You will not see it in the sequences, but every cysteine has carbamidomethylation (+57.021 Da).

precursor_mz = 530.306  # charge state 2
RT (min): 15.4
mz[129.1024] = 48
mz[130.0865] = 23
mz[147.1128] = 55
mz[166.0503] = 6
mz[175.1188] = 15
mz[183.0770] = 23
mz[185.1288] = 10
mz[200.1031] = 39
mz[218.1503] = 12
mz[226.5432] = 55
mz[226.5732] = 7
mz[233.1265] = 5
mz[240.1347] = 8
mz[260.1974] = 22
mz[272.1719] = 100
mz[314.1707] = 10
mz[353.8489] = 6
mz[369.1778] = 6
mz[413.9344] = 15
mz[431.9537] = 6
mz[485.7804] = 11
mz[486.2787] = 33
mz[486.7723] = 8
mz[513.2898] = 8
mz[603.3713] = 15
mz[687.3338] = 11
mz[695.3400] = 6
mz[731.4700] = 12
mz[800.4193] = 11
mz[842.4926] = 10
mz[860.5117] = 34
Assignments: 147.1128 = y1 +K | 260.1974 = y2 +L | 603.3713 = y5 +ETL | 731.4700 = y6 +K | 860.5117 = y7 +E | 200.1031 = b2 +AQ | 687.3338 = b6 | 800.4193 = b7 +L | 129.1024 = y1-H2O | 130.0865 = y1-NH3 | 842.4926 = y7-H2O | 485.7804 = y8-H2O++ | 486.2787 = y8-NH3++ | 183.0770 = b2-NH3
Candidates:
1. AQEKETLLK (0.99)
PTMs: none; Intensity explained: 55%; Protein match: Heat shock protein 70 (FOMPIDRAFT_1025113, S8DVH0); Residues: 593-601; Order not fixed by the main ion series: A1-Q2, E5-T6

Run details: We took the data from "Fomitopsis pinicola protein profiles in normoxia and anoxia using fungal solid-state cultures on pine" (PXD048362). Sampled organism(s): Fomitopsis pinicola. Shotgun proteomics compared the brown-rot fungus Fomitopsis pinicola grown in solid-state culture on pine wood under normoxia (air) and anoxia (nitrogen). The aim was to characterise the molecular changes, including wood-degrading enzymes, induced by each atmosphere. The protein sample was treated with trypsin for digestion. Instrument | Orbitrap Exploris 480.